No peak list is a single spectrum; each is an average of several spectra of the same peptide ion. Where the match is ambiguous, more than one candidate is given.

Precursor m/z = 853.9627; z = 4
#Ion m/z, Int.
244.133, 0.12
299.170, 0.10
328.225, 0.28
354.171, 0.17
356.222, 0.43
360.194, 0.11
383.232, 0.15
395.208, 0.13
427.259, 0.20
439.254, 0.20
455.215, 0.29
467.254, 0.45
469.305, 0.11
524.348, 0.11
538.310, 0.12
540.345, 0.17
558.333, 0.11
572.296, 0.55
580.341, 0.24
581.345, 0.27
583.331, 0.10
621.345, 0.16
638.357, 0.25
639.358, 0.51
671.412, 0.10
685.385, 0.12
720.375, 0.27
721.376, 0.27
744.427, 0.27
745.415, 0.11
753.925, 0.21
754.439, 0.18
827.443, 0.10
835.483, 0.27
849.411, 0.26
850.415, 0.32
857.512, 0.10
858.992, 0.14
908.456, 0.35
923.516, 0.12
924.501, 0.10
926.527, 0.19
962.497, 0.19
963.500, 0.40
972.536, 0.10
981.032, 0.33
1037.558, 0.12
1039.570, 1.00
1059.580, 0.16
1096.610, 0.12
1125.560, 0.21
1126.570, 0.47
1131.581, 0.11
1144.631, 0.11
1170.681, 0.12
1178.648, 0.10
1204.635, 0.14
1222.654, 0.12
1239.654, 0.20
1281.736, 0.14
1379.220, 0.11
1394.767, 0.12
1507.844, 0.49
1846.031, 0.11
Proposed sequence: ILELAGFLDSYIPEPERAIDKPFLLPIEDV 90%
Calculated mass: 3411.8218 Da
Intensity explained: 35%
Cleavages seen: 13 of 29
Fragment annotation: a3 328.225; b3 356.222; LELA internal 427.259; PIED internal 455.215; b4 469.305; b5 540.345; y5 572.296; y6 685.385; b7 744.427; b8 857.512; y16 2+ 926.527; b17-H2O 2+ 963.500; b9 972.536; y18 2+ 1039.570; b10 1059.580; y10 1170.681; b11-H2O 1204.635; b11 1222.654

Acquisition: Source species: Escherichia coli. Peptides were fragmented with HCD.